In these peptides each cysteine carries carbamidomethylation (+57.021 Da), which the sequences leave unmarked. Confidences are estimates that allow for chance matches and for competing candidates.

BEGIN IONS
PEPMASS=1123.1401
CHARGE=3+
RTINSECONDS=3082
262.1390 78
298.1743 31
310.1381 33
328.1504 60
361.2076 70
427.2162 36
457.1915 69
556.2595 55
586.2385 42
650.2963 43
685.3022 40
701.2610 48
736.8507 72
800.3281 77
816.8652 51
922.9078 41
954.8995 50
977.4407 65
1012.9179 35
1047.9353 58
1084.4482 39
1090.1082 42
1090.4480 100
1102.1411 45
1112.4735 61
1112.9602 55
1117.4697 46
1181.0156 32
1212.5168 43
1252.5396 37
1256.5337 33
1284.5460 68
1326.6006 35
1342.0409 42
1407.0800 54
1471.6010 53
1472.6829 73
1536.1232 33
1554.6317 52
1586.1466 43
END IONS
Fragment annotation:
262.1390 → y2 +DK
361.2076 → y3 +V
650.2963 → y6 +SSD
977.4407 → y9 +PTE
1472.6829 → y13
736.8507 → y13²⁺
816.8652 → y14²⁺ +C
954.8995 → y16²⁺ +M[+15.9949]E
1047.9353 → y18²⁺ +AD
1212.5168 → y21²⁺ +SLE
1284.5460 → y23²⁺ +GS
1342.0409 → y24²⁺ +D
1586.1466 → y28²⁺
1090.1082 → y29³⁺ +P
298.1743 → b3 +VPT
427.2162 → b4 +E
556.2595 → b5 +E
685.3022 → b6 +E
800.3281 → b7 +D
922.9078 → y16-CH4SO²⁺
1252.5396 → y23-CH4SO²⁺
1117.4697 → prec-NH3³⁺
310.1381 → PTE-H2O internal
328.1504 → PTE internal
457.1915 → PTEE internal
701.2610 → PTEEED internal
1090.4480 → y29³⁺ 13C
Possible identities:
* VPTEEEDGSSLEADM[+15.9949]ECPNQRPTESSDVDK: 98%
Taxon: Mus musculus
Order taken from the database: G8-S9, S10-E12, A13-D14, M15-E16, P18-R21, P22-E24, S25-D27, D29-K30

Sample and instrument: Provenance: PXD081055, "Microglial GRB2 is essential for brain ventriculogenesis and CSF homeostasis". The sample is from Mus musculus. Sample conditions: material: whole brain; genotype: wild type (Grb2 fl/fl control). Digestion protease: trypsin. Instrument used: Q Exactive Plus. Fragmentation used: HCD.